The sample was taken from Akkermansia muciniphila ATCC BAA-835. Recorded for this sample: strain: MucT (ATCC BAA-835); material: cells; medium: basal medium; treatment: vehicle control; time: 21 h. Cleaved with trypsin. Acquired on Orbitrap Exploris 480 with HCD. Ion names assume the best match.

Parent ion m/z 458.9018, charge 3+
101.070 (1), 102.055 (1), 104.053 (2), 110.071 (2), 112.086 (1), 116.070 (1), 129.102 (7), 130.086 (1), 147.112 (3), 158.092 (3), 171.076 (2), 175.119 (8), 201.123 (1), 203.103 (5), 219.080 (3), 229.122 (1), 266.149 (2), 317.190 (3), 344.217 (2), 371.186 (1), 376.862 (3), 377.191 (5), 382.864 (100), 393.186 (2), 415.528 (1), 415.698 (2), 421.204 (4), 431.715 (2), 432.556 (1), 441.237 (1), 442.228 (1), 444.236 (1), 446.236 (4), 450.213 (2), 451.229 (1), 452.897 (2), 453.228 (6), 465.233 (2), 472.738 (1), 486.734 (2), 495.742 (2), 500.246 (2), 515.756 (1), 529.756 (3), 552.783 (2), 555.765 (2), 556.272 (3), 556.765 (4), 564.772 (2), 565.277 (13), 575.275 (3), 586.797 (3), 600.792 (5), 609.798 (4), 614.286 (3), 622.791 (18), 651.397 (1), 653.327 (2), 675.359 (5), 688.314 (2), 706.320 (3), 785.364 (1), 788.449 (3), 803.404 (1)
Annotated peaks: immonium Q = 101.070 | immonium E = 102.055 | immonium M = 104.053 | immonium R-NH3 = 112.086 | y1-NH3 = 158.092 | y1 = 175.119 | a2 = 201.123 | b2 = 229.122 | y3 = 317.190 | y9^3+ = 382.864 | y10^3+ = 421.204 | y7^2+ = 431.715 | y4 = 446.236 | prec-H2O^3+ = 452.897 | prec-NH3^3+ = 453.228 | b7^2+ = 465.233 | b8^2+ = 529.756 | b9-H2O^2+ = 556.272 | b9-NH3^2+ = 556.765 | b9^2+ = 565.277 | y5 = 575.275 | b10^2+ = 600.792 | y10-NH3^2+ = 622.791 | y6-H2O = 688.314 | y6 = 706.320
Proposed peptides:
- LDQRRMEEAAR, near certain, 99%
Mods: none
Chemical formula: C54H95N21O19S
Share of listed intensity explained: 69%
Backbone bonds with an ion: 9 of 10
Measured neutral mass: 1373.684 Da
Order taken from the database: Q3-R4